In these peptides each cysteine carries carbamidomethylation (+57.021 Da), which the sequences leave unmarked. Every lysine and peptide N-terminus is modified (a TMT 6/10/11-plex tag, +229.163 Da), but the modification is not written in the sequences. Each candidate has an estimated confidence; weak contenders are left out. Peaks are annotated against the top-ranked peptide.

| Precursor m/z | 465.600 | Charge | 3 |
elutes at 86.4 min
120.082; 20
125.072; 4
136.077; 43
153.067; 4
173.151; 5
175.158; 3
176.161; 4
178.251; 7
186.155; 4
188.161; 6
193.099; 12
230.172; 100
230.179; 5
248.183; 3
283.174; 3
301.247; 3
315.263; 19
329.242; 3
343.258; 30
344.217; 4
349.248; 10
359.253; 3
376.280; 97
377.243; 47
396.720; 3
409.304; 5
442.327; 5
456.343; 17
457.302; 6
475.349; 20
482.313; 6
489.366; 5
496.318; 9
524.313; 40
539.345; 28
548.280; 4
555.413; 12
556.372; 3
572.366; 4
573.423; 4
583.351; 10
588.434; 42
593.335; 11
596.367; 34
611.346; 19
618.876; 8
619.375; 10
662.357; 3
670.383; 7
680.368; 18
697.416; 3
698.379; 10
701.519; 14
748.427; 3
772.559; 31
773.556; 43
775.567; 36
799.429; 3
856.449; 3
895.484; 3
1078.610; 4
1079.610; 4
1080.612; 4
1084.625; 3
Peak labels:
376.280 y1
539.345 y2
596.367 y3
697.416 y4
377.243 b1
524.313 b2
611.346 b3
698.379 b4
799.429 b5
856.449 b6
359.253 y1-17
593.335 b3-18
680.368 b4-18
349.248 a1
496.318 a2
583.351 a3
670.383 a4
120.082 Imm-F
136.077 Imm-Y
230.172 cleaved tag
Rank 1: FFSSTGYK
Conf.: confident
Mods: only the fixed ones; Monoisotopic mass: 1393.7647 Da; Intensity explained: 55%; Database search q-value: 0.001; Taxon: Desulfitobacterium hafniense

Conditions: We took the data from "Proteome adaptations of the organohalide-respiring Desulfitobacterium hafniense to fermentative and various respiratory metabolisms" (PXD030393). Derived from Desulfitobacterium hafniense DCB-2. The sample: strain: DCB-2; material: cells; extract: OFF-Gel peptide fraction; fraction: 12. The proteins underwent trypsin digestion. Fragmentation by HCD; spectra measured on Orbitrap Fusion Lumos.